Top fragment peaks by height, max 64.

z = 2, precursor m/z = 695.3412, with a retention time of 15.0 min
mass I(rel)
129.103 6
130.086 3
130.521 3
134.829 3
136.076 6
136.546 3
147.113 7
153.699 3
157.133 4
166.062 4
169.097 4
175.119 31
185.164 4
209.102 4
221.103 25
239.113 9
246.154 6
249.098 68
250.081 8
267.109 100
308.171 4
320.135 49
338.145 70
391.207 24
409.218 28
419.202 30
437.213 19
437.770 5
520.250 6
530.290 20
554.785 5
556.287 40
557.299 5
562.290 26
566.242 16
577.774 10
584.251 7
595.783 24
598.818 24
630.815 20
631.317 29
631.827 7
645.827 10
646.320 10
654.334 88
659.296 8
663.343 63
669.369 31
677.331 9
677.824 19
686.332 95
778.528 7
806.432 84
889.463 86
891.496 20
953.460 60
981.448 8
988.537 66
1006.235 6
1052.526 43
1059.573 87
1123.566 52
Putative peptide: EHAVM(ox)HLFYAR
Certainty: 0.99
Monoisotopic mass: 1388.6659 Da | Mass error: +1.4 ppm | From protein: Leucine--tRNA ligase, mitochondrial (LARS2, Q15031) | Position in protein: 562-572
Explained peaks: imm(Y) = 136.076; y1 = 175.119; int(HA) = 209.102; a2 = 239.113; y2 = 246.154; b2-H2O = 249.098; b2 = 267.109; int(HAV) = 308.171; b3-H2O = 320.135; b3 = 338.145; y3-H2O = 391.207; y3 = 409.218; b4-H2O = 419.202; b4 = 437.213; b5-CH4SO = 520.250; y9-CH4SO++ = 530.290; y4 = 556.287; y9++ = 562.290; b5-H2O = 566.242; b5 = 584.251; y10-CH4SO++ = 598.818; y10++ = 630.815; y10++ 13C = 631.317; precursor-CH4SO++ = 663.343; y5 = 669.369; precursor-H2O++ = 686.332; y6 = 806.432; y7-CH4SO = 889.463; y7 = 953.460; b8 = 981.448; y8-CH4SO = 988.537; y8 = 1052.526; y9-CH4SO = 1059.573; y9 = 1123.566

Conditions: Species of origin: Homo sapiens. Conditions of this sample: run type: fraction series; strain: HEK293; material: cells; fraction: 16. Proteins were digested with trypsin. Dissociation method: HCD.